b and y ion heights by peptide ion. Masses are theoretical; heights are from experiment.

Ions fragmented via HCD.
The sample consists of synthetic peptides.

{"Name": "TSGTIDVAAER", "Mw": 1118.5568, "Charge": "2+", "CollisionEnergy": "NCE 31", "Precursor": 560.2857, "mz": [175.119, 189.087, 246.108, 304.162, 347.156, 375.199, 446.236, 460.240, 545.304, 575.267, 660.331, 773.415, 874.463, 931.484, 1018.516], "RelativeIntensity": [160, 320, 110, 50, 160, 130, 350, 50, 350, 30, 999, 559, 220, 679, 100], "annotation": ["y1+", "b2+", "b3+", "y2+", "b4+", "y3+", "y4+", "b5+", "y5+", "b6+", "y6+", "y7+", "y8+", "y9+", "y10+"]}

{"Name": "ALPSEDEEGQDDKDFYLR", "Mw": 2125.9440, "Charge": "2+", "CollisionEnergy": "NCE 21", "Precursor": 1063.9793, "mz": [175.119, 288.203, 451.266, 598.335, 613.283, 713.362, 742.325, 757.842, 815.355, 841.457, 871.368, 956.484, 971.919, 1028.461, 1056.448, 1071.510, 1171.475, 1256.591, 1286.502, 1385.633, 1414.597, 1514.676, 1529.624, 1629.703, 1952.840], "RelativeIntensity": [20, 10, 20, 70, 20, 20, 20, 10, 30, 50, 30, 60, 999, 20, 30, 30, 40, 60, 30, 30, 10, 30, 50, 10, 10], "annotation": ["y1+", "y2+", "y3+", "y4+", "b6+", "y5+", "b7+", "y12++", "y13++", "y6+", "b8+", "y7+", "y16++", "y17++", "b10+", "y8+", "b11+", "y10+", "b12+", "y11+", "b13+", "y12+", "b14+", "y13+", "b17+"]}

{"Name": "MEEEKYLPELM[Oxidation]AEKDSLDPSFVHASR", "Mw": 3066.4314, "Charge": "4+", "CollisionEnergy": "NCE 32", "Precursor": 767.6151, "mz": [175.119, 235.627, 261.090, 262.151, 285.161, 333.188, 358.696, 390.133, 402.212, 444.218, 450.738, 470.247, 486.916, 508.251, 510.739, 519.176, 569.315, 575.260, 608.309, 631.802, 640.316, 647.271, 665.823, 683.330, 705.320, 715.681, 716.384, 729.870, 753.376, 794.392, 803.416, 810.334, 829.910, 850.428, 900.469, 903.428, 923.418, 926.921, 936.457, 959.970, 970.437, 1015.496, 1020.471, 1024.491, 1073.018, 1084.492, 1128.580, 1129.560, 1149.513, 1176.535, 1215.612, 1330.639, 1409.633], "RelativeIntensity": [90, 260, 200, 70, 80, 210, 110, 120, 70, 10, 999, 659, 30, 50, 10, 100, 350, 20, 20, 30, 40, 50, 30, 10, 20, 110, 310, 60, 30, 40, 210, 160, 40, 20, 470, 40, 260, 20, 20, 30, 20, 100, 20, 30, 80, 210, 30, 30, 90, 10, 20, 30, 10], "annotation": ["y1+", "y4++", "b2+", "y2+", "y5++", "y3+", "y6++", "b3+", "y7++", "y12+++", "y8++", "y4+", "y13+++", "y9++", "b8++", "b4+", "y5+", "b9++", "y11++", "b10++", "y17+++", "b5+", "y12++", "y18+++", "b11++", "y19+++", "y6+", "y13++", "y20+++", "y14++", "y7+", "b6+", "y15++", "y22+++", "y8+", "y16++", "b7+", "b15++", "y24+++", "y17++", "b16++", "y9+", "b8+", "y18++", "y19++", "b18++", "y10+", "y20++", "b9+", "b20++", "y11+", "y12+", "b11+"]}

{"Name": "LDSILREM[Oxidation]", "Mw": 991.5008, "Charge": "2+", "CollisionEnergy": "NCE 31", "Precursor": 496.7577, "mz": [166.053, 229.118, 295.096, 316.150, 339.186, 382.702, 429.234, 451.197, 564.281, 677.365, 698.420, 764.397, 827.462, 879.424], "RelativeIntensity": [140, 619, 30, 270, 20, 10, 30, 270, 999, 220, 40, 939, 20, 470], "annotation": ["y1+", "b2+", "y2+", "b3+", "y5++", "y6++", "b4+", "y3+", "y4+", "y5+", "b6+", "y6+", "b7+", "y7+"]}

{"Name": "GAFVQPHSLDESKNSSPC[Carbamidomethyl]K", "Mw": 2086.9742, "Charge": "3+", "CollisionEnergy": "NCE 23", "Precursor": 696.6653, "mz": [129.066, 147.113, 276.134, 375.203, 404.196, 454.219, 503.261, 518.740, 676.312, 692.303, 744.841, 793.367, 842.900, 857.397, 906.931, 907.430, 971.442, 980.465, 1052.516, 1181.559], "RelativeIntensity": [17, 17, 237, 186, 34, 51, 85, 51, 51, 68, 119, 999, 17, 322, 237, 186, 34, 102, 34, 17], "annotation": ["b2+", "y1+", "b3+", "b4+", "y3+", "y8++", "b5+", "y9++", "y12++", "y6+", "y13++", "y14++", "b16++", "y15++", "y16++", "y8+", "b18++", "y17++", "b10+", "b11+"]}

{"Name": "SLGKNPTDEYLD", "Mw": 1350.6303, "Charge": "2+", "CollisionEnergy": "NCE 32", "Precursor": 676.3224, "mz": [134.045, 201.123, 247.129, 258.145, 386.240, 407.209, 410.192, 471.730, 500.283, 553.262, 609.804, 698.383, 813.410, 852.362, 942.453, 966.405, 1105.516, 1151.521, 1218.600], "RelativeIntensity": [70, 420, 729, 40, 70, 90, 40, 220, 380, 70, 30, 70, 120, 110, 999, 20, 799, 190, 20], "annotation": ["y1+", "b2+", "y2+", "b3+", "b4+", "b8++", "y3+", "b9++", "b5+", "b10++", "b11++", "b7+", "b8+", "y7+", "b9+", "y8+", "b10+", "y10+", "b11+"]}

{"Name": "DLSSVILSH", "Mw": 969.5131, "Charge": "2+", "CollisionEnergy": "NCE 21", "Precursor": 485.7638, "mz": [156.077, 229.118, 243.109, 284.676, 316.150, 356.193, 371.708, 403.182, 428.250, 469.277, 502.251, 568.345, 615.335, 655.377, 742.409], "RelativeIntensity": [50, 539, 100, 10, 150, 110, 70, 20, 20, 330, 40, 140, 30, 270, 999], "annotation": ["y1+", "b2+", "y2+", "y5++", "b3+", "y3+", "y7++", "b4+", "y8++", "y4+", "b5+", "y5+", "b6+", "y6+", "y7+"]}

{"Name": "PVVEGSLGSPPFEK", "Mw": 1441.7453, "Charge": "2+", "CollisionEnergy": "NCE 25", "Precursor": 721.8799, "mz": [147.113, 197.128, 276.155, 296.197, 423.224, 425.239, 482.261, 520.277, 569.293, 617.329, 623.819, 673.354, 682.377, 704.361, 739.398, 761.383, 826.430, 874.467, 923.483, 961.499, 1018.520, 1147.563, 1167.604, 1246.631, 1296.647, 1345.700], "RelativeIntensity": [80, 879, 80, 450, 10, 430, 120, 100, 150, 959, 160, 30, 190, 270, 80, 809, 340, 220, 20, 230, 799, 699, 40, 999, 60, 70], "annotation": ["y1+", "b2+", "y2+", "b3+", "y3+", "b4+", "b5+", "y4+", "b6+", "y5+", "y12++", "y13++", "b7+", "y6+", "b8+", "y7+", "b9+", "y8+", "b10+", "y9+", "y10+", "y11+", "b12+", "y12+", "b13+", "y13+"]}

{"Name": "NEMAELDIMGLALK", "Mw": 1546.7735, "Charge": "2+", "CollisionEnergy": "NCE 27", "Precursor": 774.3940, "mz": [147.113, 244.093, 260.197, 331.234, 375.133, 444.318, 446.170, 501.340, 575.213, 632.380, 652.851, 688.297, 745.464, 803.324, 860.491, 916.408, 973.575, 1102.618, 1104.470, 1173.655, 1304.695], "RelativeIntensity": [90, 999, 100, 200, 659, 40, 260, 230, 180, 250, 30, 70, 200, 60, 629, 40, 649, 719, 20, 909, 579], "annotation": ["y1+", "b2+", "y2+", "y3+", "b3+", "y4+", "b4+", "y5+", "b5+", "y6+", "y12++", "b6+", "y7+", "b7+", "y8+", "b8+", "y9+", "y10+", "b10+", "y11+", "y12+"]}

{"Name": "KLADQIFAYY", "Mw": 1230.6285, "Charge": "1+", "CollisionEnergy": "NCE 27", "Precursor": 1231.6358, "mz": [313.223, 345.145, 416.182, 428.250, 556.309, 563.250, 669.393, 804.393, 816.461, 887.499, 990.457, 1050.562], "RelativeIntensity": [40, 30, 10, 80, 160, 20, 659, 50, 549, 919, 10, 999], "annotation": ["b3+", "y2+", "y3+", "b4+", "b5+", "y4+", "b6+", "y6+", "b7+", "b8+", "y8+", "b9+"]}

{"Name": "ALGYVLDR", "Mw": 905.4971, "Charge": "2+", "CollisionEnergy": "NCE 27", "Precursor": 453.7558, "mz": [175.119, 185.128, 242.150, 290.146, 333.184, 403.230, 405.213, 418.237, 502.298, 665.362, 722.383, 835.467], "RelativeIntensity": [100, 310, 100, 30, 20, 160, 20, 30, 260, 100, 999, 20], "annotation": ["y1+", "b2+", "b3+", "y2+", "y5++", "y3+", "b4+", "y7++", "y4+", "y5+", "y6+", "y7+"]}